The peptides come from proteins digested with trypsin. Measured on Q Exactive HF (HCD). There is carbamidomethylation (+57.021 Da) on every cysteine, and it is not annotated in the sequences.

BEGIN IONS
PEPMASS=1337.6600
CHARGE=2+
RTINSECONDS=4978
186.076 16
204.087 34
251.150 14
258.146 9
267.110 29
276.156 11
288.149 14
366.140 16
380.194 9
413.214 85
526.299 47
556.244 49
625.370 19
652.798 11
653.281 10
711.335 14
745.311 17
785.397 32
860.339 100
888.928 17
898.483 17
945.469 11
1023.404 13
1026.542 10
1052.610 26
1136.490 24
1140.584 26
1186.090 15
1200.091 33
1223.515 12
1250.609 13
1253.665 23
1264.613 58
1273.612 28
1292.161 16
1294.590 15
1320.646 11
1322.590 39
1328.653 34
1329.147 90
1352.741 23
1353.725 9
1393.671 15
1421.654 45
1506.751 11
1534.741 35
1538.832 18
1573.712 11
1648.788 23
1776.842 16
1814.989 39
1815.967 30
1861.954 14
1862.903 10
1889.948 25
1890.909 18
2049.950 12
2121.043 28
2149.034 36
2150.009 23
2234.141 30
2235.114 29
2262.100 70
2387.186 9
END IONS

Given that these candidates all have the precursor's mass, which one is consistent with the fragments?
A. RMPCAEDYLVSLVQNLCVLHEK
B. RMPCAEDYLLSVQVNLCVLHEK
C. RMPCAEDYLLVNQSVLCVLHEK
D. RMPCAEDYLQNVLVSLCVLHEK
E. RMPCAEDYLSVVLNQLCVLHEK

It's E: RMPCAEDYLSVVLNQLCVLHEK. Compare the matched b and y ions: 27 for A, 23 for B, 23 for C, 23 for D and 33 for E.

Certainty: 0.99
Assignments: LH internal at 251.150; y2-H2O at 258.146; HE internal at 267.110; y2 at 276.156; b2 at 288.149; LHE internal at 380.194; y3 at 413.214; y4 at 526.299; y5 at 625.370; b11-H2O^2 at 652.798; b11-NH3^2 at 653.281; b12^2 at 711.335; b6 at 745.311; y6 at 785.397; b7 at 860.339; b15^2 at 888.928; y7 at 898.483; b16^2 at 945.469; b8 at 1023.404; y8 at 1026.542; b9 at 1136.490; y9 at 1140.584; b20^2 at 1200.091; b10 at 1223.515; y21-H2O^2 at 1250.609; y10 at 1253.665; b21^2 at 1264.613; a11 at 1294.590; b11 at 1322.590; precursor-H2O^2 at 1328.653; precursor-NH3^2 at 1329.147; y11 at 1352.741; a12 at 1393.671; b12 at 1421.654; a13 at 1506.751; b13 at 1534.741; y13 at 1538.832; b14 at 1648.788; b15 at 1776.842; y15 at 1814.989; b16 at 1889.948; b17 at 2049.950; a18 at 2121.043; b18 at 2149.034; b19 at 2262.100; y20 at 2387.186